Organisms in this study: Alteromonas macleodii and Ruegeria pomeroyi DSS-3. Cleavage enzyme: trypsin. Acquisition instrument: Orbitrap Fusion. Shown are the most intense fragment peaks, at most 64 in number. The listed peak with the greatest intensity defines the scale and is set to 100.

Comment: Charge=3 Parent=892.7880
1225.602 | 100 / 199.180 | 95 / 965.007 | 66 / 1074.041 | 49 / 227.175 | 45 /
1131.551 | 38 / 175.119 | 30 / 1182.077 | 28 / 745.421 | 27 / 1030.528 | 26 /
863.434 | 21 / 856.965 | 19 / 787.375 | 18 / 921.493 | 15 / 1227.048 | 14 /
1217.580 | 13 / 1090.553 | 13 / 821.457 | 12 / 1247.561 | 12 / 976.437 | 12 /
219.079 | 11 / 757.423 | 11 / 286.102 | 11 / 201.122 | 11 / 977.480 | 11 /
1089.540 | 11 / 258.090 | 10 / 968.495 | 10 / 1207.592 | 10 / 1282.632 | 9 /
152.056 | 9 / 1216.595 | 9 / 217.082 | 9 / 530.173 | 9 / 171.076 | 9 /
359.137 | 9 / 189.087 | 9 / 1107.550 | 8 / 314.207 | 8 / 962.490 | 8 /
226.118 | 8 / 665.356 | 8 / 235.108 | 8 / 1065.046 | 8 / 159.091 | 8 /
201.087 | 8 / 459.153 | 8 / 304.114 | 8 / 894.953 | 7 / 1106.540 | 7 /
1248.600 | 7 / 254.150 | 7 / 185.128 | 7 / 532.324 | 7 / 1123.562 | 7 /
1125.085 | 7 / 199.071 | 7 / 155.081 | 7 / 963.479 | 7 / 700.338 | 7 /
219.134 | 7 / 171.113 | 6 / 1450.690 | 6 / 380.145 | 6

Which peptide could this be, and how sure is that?
1. LLSTDSMSEAQALAERLDLLNTER (prob. 99%)

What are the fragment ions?
1225.602	y22 2+
199.180	a2
965.007	y17 2+
1074.041	y19 2+
227.175	b2
1131.551	y20 2+
175.119	y1
1182.077	y21 2+
745.421	y6
1030.528	y18 2+
856.965	y15 2+
921.493	y16 2+
821.457	y14 2+
219.079	internal SM
757.423	y13 2+
286.102	internal STD-H2O
201.122	internal LS
1216.595	y22-H2O 2+
217.082	internal TD
171.076	internal ST-H2O
189.087	internal ST
314.207	b3
665.356	y11 2+
1065.046	y19-H2O 2+
201.087	internal EA
304.114	internal STD
185.128	internal AL
199.071	internal TD-H2O

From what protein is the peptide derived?
Single-stranded-DNA-specific exonuclease RecJ (recJ, Q5LSN5, Ruegeria pomeroyi), residues 283 to 306.